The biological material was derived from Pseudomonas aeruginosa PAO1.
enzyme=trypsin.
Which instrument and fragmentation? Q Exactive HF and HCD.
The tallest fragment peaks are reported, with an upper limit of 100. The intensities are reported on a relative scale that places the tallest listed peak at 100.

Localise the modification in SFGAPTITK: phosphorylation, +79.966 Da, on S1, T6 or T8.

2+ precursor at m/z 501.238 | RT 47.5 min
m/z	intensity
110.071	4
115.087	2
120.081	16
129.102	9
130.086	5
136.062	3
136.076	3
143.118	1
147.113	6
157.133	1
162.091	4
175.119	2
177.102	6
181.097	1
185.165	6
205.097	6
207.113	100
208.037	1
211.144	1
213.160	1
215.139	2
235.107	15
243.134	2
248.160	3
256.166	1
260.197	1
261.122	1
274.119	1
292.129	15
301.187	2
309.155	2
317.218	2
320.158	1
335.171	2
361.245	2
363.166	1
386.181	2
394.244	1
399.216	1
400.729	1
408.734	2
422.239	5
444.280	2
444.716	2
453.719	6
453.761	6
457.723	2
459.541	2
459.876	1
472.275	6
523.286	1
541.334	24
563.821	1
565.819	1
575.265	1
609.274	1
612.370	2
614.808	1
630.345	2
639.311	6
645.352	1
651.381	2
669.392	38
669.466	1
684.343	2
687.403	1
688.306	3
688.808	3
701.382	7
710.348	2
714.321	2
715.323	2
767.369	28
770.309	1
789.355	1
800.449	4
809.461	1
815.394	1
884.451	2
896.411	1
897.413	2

Evidence: y2+ at 248.160 and y3+ at 361.245. Fits T6. Does not fit T8. A modification at T6 accounts for b2+ at 235.107, b3+ at 292.129 and y7+ at 767.369, whereas one at S1 does not. With the modification at T6, the peptide reads SFGAPT(ph)ITK.

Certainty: secure, 99%
Peak labels:
immonium F	120.081
y1-H2O+	129.102
y1-NH3+	130.086
y1+	147.113
int. FG-CO	177.102
int. FG	205.097
a2+	207.113
int. IT	215.139
b2+	235.107
y2+	248.160
b3-H2O+	274.119
b3+	292.129
y5++	320.158
a4+	335.171
y3+	361.245
b4+	363.166
y8-H3PO4++	408.734
y4-H3PO4+	444.280
y8++	457.723
y5-H3PO4+	541.334
y6-H3PO4+	612.370
y5+	639.311
y7-H3PO4+	669.392
y6+	710.348
y7+	767.369
y8-NH3+	897.413